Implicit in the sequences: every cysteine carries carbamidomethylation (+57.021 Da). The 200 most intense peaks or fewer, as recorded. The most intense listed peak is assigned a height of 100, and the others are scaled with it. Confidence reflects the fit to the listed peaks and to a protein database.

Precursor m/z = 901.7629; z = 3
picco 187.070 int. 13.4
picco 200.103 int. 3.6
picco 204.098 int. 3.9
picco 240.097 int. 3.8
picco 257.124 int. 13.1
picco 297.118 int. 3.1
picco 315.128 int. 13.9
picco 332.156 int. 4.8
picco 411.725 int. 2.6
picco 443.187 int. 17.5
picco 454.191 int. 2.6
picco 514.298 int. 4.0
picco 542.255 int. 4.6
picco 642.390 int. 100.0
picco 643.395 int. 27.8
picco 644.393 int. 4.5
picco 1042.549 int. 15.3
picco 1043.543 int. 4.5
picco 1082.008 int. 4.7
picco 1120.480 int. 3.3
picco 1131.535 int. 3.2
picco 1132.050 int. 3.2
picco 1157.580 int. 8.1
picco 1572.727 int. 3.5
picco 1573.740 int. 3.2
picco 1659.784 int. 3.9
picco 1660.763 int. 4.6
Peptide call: DAQQVTSNSLSGTQEDGLDDPRLEK
Confidence: fairly high, 90%
Mass error: +1.4 ppm; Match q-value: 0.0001; Neutral mass: 2702.267 Da; Order not fixed by the main ion series: D1-A2, T6-L10, G12-E15, G17-D20, P21-K25
Labelled peaks: 642.390 y5, 643.395 y5 isotope, 443.187 b4, 1042.549 y9, 315.128 b3, 187.070 b2, 257.124 QQ internal, 1157.580 y10, 542.255 b5, 1043.543 y9 isotope, 1659.784 y15, 200.103 AQ internal, 1131.535 b11, 297.118 b3-H2O

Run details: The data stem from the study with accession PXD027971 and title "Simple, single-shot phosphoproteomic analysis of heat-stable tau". Species in the dataset: Macaca mulatta and Rattus norvegicus. For digestion, trypsin was used. Data acquired on Q Exactive.